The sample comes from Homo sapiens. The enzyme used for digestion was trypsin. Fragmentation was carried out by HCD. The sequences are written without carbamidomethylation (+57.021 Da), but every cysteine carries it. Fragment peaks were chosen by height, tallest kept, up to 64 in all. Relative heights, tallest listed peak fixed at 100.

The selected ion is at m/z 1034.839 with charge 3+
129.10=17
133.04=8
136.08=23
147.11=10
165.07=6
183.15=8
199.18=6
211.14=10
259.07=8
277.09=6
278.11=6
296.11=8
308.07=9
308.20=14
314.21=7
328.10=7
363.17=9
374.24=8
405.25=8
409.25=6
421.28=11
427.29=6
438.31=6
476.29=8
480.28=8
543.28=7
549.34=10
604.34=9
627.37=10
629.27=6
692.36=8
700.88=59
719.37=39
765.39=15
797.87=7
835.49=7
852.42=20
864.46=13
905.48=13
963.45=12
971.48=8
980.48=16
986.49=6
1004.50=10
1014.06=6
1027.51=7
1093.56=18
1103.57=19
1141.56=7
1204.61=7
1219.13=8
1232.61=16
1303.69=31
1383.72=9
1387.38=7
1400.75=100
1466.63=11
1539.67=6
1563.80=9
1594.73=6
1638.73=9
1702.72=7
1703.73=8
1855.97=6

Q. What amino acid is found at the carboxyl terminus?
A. It is lysine (K).

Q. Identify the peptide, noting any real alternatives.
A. KYLAGADPSTVEM[Oxidation]CYPPIIQSGGNYNLK
Probability: 0.99
Other contenders: none in contention

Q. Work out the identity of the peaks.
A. y1-H2O 129.10; Imm-C(cam) 133.04; Imm-Y 136.08; y1 147.11; internal PI-CO 183.15; internal PI 211.14; internal EM[Oxidation]-H2O 259.07; internal EM[Oxidation] 277.09; internal NY 278.11; internal M[Oxidation]C 308.07; internal PPI 308.20; y3 374.24; b3 405.25; internal PPII 421.28; b4 476.29; b11-H2O^2 543.28; internal PPIIQ 549.34; b6 604.34; y13-NH3^2 692.36; y13^2 700.88; b7 719.37; y7 765.39; y8 852.42; y9-NH3 963.45; y9 980.48; b10-H2O 986.49; b10 1004.50; y10 1093.56; b11 1103.57; a12 1204.61; b12 1232.61; y12 1303.69; y13-NH3 1383.72; y13 1400.75; b14 1539.67; y14 1563.80

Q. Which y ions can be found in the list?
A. y1, y3, y7, y8, y9, y10, y12, y13 and y14.

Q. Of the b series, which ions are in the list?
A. b3, b4, b6, b7, b10, b11, b12 and b14.

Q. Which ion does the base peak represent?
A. Identity of m/z 1400.75: y13 - the last 13 residues (PPIIQSGGNYNLK), charge 1+.

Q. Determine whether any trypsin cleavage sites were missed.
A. 1 in total, after K1.